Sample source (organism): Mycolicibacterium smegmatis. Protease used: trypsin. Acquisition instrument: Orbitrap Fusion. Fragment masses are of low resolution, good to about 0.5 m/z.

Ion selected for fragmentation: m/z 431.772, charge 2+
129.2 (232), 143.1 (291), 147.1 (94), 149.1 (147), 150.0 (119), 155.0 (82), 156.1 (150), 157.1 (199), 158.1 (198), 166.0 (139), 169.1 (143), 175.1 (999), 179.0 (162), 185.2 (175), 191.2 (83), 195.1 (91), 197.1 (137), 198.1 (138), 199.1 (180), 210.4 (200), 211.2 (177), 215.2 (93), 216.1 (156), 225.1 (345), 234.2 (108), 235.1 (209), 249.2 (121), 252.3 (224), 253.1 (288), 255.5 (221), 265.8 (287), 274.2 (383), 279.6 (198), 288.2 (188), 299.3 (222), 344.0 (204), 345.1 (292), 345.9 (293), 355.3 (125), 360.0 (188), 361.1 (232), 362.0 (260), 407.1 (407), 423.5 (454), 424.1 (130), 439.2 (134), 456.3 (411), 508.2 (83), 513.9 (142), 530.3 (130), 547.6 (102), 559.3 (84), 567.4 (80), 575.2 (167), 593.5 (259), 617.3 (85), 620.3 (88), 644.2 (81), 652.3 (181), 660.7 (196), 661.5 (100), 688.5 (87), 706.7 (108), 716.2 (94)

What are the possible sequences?
RLHPALR
Confidence: 99%

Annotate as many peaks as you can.
a1 129.2, y1-H2O 157.1, y1 175.1, b2-NH3 253.1, y2 288.2, b3 407.1, y4 456.3, b5 575.2, y5 593.5, b6 688.5

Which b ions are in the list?
b3, b5 and b6.

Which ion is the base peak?
The ion y1 accounts for m/z 175.1: the last residue (R), charge 1+.

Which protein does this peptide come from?
Alpha-1,4-glucan:maltose-1-phosphate maltosyltransferase (glgE, Q9RP48), residues 583 to 589.